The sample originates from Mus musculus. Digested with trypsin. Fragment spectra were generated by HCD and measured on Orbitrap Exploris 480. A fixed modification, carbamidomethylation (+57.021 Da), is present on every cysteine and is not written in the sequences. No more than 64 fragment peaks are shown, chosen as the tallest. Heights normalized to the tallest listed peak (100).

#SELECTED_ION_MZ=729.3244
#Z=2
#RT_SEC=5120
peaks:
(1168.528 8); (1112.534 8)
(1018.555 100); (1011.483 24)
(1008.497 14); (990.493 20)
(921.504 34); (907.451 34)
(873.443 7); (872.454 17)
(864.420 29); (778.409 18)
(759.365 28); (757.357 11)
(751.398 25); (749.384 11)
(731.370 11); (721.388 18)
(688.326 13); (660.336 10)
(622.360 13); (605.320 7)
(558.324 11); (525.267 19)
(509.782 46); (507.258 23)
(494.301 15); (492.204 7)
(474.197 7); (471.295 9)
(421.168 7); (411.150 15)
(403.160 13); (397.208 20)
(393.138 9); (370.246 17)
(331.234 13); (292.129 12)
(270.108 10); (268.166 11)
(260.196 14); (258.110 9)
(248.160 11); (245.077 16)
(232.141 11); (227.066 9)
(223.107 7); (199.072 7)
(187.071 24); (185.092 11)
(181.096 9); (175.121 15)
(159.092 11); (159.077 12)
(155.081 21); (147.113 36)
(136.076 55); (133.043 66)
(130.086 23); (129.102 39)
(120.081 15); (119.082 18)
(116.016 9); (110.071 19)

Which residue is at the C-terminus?
Lysine, K.

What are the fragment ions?
m/z 147.113: y1+
m/z 248.160: y2+
m/z 507.258: y4+
m/z 749.384: y6+
m/z 864.420: y7+
m/z 1011.483: y8+
m/z 1112.534: y9+
m/z 245.077: b2+
m/z 129.102: y1-H2O+
m/z 130.086: y1-NH3+
m/z 731.370: y6-H2O+
m/z 227.066: b2-H2O+
m/z 120.081: F immonium
m/z 133.043: C(cam) immonium

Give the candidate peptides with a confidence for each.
{"EDTTFDEICVTK": "very strong, 99%"}

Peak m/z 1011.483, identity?
The peak at m/z 1011.483 is y8+: the last 8 residues (FDEICVTK), charge 1+.